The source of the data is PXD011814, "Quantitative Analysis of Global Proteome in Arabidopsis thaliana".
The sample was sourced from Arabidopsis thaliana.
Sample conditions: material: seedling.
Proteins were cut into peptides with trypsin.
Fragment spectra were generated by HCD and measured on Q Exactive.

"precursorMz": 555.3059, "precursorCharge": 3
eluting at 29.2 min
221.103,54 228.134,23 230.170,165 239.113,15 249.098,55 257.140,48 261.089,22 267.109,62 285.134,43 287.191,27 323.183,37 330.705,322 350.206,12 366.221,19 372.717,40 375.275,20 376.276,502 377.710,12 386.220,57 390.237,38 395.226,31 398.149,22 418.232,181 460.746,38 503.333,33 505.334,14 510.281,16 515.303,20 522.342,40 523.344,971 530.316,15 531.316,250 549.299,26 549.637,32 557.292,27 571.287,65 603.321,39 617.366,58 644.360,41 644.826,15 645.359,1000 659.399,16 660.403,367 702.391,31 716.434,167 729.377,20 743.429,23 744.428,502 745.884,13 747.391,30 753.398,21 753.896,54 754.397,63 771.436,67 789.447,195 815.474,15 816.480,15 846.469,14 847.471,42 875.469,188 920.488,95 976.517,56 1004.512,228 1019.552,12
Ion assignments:
228.134 → internal LN
230.170 → intact tag
239.113 → internal EH-CO
249.098 → internal EH-H2O
257.140 → internal HF-CO
261.089 → internal ME
267.109 → internal EH
285.134 → internal HF
287.191 → b1
330.705 → y3 2+
376.276 → y1
386.220 → y4-H2O 2+
390.237 → a2
395.226 → y4 2+
398.149 → internal MEH
418.232 → b2
460.746 → y5 2+
505.334 → y2-H2O
510.281 → y6 2+
523.344 → y2
531.316 → b3
549.299 → parent-H2O 3+
549.637 → parent-NH3 3+
571.287 → b8 2+
617.366 → a4
644.826 → b9 2+
645.359 → b4
660.403 → y3
716.434 → a5
744.428 → b5
771.436 → y4-H2O
789.447 → y4
847.471 → a6
875.469 → b6
920.488 → y5
976.517 → a7
1004.512 → b7
1019.552 → y6
Call: (tmt)-GMLNVMEHFK(tmt)
Estimated probability: 0.99
PTMs: a TMT 6/10/11-plex tag on the N-terminus and a TMT 6/10/11-plex tag on K10
Formula: C69[13C]8H124N16[15N]2O18S2
Calculated mass: 1662.8991 Da
Explained intensity: 89%
Backbone bonds with an ion: 9 of 9
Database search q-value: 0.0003
Observed mass: 1662.896 Da
Stretches of unproven order: none